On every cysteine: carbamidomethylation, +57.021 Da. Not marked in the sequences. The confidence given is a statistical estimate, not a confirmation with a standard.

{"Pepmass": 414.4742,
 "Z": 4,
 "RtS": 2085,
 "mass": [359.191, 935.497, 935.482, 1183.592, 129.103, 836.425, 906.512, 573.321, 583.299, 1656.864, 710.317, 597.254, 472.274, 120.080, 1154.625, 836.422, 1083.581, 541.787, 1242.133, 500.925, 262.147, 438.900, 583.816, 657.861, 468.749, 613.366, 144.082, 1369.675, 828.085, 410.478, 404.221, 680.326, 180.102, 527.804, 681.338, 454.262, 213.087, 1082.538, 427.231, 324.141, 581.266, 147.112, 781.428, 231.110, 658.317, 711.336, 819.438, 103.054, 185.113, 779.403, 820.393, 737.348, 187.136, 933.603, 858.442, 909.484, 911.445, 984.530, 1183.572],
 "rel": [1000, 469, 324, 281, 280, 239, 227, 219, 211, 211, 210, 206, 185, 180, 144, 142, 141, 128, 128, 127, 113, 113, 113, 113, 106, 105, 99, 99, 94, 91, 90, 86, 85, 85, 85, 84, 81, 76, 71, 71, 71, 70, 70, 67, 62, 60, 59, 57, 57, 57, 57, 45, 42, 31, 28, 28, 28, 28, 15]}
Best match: KEGHEVVGVFTIPDK (99%)
Mods: none
Theoretical neutral mass: 1653.8726 Da
Precursor error: -3.0 ppm
Bond coverage: 9 of 14
Neutral mass: 1653.868 Da
Residues the ladder does not order: K1-E5, P13-D14
Peak assignments: 147.112 -> y1, 359.191 -> y3, 180.102 -> y3^2, 472.274 -> y4, 573.321 -> y5, 581.266 -> b5, 680.326 -> b6, 779.403 -> b7, 836.425 -> b8, 935.497 -> b9, 541.787 -> b10^2, 1183.592 -> b11, 129.103 -> y1-H2O, 454.262 -> y4-H2O, 583.299 -> b11-H2O^2, 213.087 -> internal PD, 120.080 -> immonium F

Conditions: The proteins were cleaved with trypsin.